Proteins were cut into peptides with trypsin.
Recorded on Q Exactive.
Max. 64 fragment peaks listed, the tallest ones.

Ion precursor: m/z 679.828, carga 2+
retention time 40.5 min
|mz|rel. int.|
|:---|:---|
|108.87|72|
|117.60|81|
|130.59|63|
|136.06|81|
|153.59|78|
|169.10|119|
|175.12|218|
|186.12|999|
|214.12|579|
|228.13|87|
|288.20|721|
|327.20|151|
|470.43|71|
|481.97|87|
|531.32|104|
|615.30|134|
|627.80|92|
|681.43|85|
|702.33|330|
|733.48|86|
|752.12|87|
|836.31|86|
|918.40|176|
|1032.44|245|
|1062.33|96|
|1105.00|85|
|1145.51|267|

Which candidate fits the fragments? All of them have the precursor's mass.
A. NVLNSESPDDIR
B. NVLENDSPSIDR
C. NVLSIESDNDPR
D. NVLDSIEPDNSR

A
Matched b and y fragment ions: 7 for A, 3 for B, 3 for C and 3 for D.

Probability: 0.99
Fragment ions:
a(2)	186.12
y(2)	288.20
b(2)	214.12
y(6)	702.33
y(10)	1145.51
y(9)	1032.44
y(1)	175.12
y(8)	918.40
b(3)	327.20
y(5)	615.30
int. LN	228.13